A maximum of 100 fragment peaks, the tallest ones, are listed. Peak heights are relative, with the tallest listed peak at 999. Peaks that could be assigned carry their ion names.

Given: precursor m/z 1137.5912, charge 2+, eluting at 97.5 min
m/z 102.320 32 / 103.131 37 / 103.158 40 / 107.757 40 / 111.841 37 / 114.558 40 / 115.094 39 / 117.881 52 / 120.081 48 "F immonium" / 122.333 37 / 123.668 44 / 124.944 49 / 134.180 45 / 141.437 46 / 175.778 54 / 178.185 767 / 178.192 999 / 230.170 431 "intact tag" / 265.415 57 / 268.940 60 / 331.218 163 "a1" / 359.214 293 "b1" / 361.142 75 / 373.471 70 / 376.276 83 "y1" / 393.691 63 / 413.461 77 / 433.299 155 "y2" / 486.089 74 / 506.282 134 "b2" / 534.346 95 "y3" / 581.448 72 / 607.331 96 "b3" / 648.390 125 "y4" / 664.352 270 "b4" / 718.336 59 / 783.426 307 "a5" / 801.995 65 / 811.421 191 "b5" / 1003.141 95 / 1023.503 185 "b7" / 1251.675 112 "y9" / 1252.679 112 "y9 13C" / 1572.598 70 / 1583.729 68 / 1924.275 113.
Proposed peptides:
1) [+229.1629]-EFTGFPDPYTELNTGK[+229.1629] - secure
Modifications: a TMT 6/10/11-plex tag on the N-terminus and a TMT 6/10/11-plex tag on K16 | Chemical formula: C99[13C]8H158N20[15N]2O32 | Calculated monoisotopic mass: 2273.1622 Da | Precursor mass error: +2.5 ppm | Matched intensity: 45% | Cleavages seen: 10 of 15 | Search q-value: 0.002

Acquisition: The sample derives from Homo sapiens. For digestion, trypsin was used. MS2 spectra: HCD, acquired on Q Exactive.